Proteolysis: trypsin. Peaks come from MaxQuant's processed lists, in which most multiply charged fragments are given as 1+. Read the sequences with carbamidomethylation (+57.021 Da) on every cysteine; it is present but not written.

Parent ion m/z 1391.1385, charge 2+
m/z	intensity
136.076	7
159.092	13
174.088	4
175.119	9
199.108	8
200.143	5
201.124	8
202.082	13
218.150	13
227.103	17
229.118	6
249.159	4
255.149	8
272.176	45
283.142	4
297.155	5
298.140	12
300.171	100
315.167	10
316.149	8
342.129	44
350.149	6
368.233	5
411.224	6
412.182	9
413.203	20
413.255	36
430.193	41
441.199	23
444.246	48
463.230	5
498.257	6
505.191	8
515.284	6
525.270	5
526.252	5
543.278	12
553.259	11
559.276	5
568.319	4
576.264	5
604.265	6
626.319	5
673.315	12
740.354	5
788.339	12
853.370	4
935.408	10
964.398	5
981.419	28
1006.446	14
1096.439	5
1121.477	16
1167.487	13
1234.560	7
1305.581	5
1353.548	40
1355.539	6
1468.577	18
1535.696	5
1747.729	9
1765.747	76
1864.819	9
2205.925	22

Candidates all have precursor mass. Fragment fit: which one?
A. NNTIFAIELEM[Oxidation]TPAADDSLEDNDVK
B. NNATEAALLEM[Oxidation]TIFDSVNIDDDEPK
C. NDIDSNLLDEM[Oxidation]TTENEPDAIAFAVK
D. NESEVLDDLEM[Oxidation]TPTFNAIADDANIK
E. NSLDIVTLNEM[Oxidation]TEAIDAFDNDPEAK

NSLDIVTLNEM[Oxidation]TEAIDAFDNDPEAK (E). Matched b and y ions per candidate: 1 for A, 0 for B, 0 for C, 0 for D and 14 for E.

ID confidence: firm
What each peak is: 174.088 a2, 201.124 y2-NH3, 202.082 b2, 218.150 y2, 297.155 b3-H2O, 298.140 b3-NH3, 315.167 b3, 316.149 internal-SLD, 342.129 internal-DPE, 412.182 b4-H2O, 430.193 b4, 444.246 y4, 515.284 a5, 525.270 b5-H2O, 526.252 b5-NH3, 543.278 b5, 559.276 y5, 673.315 y6, 788.339 y7, 935.408 y8, 1006.446 y9, 1121.477 y10, 1234.560 y11, 1535.696 y14